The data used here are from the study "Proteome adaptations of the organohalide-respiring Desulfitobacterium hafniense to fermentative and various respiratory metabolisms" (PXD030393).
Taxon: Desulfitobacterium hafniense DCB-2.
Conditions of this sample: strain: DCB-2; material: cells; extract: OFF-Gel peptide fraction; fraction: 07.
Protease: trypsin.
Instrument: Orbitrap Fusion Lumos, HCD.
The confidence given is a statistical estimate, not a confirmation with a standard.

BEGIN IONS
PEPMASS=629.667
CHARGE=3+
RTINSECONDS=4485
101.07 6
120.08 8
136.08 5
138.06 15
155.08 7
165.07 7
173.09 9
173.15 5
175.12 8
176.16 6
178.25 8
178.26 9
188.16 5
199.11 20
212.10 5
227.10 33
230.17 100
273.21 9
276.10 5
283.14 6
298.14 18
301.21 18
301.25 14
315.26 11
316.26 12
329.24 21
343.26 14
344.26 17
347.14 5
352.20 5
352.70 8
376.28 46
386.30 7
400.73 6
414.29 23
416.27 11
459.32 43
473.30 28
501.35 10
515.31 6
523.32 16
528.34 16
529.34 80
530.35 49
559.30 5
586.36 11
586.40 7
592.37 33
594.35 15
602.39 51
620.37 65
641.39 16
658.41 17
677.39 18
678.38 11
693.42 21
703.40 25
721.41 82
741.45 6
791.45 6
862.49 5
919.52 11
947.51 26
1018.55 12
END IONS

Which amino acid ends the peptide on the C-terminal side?
K, lysine.

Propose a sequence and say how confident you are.
[TMT6plex]-VSGFTPEAM[Oxidation]QAM[Oxidation]K[TMT6plex] (prob. 0.99)

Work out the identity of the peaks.
376.28 y1+
523.32 y2+
594.35 y3+
329.24 b1+
416.27 b2+
473.30 b3+
620.37 b4+
721.41 b5+
947.51 b7+
1018.55 b8+
459.32 y2-CH4SO+
530.35 y3-CH4SO+
658.41 y4-CH4SO+
703.40 b5-H2O+
301.25 a1+
592.37 a4+
693.42 a5+
919.52 a7+
298.14 internal PEA
347.14 internal AM[Oxidation]Q
101.07 Q immonium
120.08 F immonium
230.17 tag ion

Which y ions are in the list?
y1, y2 and y3.

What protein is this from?
Stage 0 sporulation protein A homolog (Dhaf_0198, B8FZI3), residues 342 to 354.

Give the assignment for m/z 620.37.
The peak at m/z 620.37 belongs to b4+, i.e. the first 4 residues (VSGF), charge 1+.

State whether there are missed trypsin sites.
No, none.